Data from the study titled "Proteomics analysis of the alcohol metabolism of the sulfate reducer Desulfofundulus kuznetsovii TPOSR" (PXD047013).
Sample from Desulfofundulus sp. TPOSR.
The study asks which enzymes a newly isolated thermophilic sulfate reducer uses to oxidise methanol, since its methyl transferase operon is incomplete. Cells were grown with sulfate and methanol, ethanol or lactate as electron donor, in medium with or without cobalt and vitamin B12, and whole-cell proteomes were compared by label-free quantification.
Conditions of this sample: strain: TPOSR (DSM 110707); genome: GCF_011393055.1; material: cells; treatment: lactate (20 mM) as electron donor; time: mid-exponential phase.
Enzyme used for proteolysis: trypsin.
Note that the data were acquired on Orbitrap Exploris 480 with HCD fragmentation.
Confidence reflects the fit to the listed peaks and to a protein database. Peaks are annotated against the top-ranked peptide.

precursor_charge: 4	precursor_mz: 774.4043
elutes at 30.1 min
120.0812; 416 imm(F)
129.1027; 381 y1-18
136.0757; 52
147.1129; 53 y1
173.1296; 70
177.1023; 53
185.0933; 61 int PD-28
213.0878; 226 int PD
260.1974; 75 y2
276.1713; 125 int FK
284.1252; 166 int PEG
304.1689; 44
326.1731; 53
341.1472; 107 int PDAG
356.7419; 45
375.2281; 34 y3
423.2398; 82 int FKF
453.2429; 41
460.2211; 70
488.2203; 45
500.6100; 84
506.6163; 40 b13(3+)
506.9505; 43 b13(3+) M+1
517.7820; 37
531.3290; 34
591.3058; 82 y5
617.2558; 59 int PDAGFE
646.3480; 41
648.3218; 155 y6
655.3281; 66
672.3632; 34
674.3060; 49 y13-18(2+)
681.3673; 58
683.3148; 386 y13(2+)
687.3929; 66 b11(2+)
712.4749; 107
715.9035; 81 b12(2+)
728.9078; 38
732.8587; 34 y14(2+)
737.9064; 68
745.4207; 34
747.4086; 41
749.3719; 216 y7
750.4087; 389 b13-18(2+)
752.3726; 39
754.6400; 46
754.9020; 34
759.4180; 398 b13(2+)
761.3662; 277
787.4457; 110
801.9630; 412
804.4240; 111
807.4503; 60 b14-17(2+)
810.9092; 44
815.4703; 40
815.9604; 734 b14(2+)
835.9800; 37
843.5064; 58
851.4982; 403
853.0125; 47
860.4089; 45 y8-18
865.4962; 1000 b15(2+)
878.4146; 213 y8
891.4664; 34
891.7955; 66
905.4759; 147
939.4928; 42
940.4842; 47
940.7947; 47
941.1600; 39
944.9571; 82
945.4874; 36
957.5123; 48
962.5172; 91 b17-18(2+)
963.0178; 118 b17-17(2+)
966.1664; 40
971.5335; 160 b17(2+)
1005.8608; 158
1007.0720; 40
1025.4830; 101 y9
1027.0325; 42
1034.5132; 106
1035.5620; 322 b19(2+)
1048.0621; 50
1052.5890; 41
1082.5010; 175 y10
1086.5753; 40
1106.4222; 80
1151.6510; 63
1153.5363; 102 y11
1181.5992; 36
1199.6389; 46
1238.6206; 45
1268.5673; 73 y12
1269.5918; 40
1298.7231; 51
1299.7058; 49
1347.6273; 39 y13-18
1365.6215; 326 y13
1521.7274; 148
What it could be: {"RFKFPIRTTPEGSIVPDAGFETGTDDLK": "99%"}
Mass error: +3.5 ppm
Bonds covered: 16 of 27
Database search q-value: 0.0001
From protein: Dissimilatory adenylylsulfate reductase beta subunit (SAMN02745219_03057, A0A1M6L4Y0)
Precursor neutral mass: 3093.588 Da
Order not shown by the fragments: R1-E11, T24-D25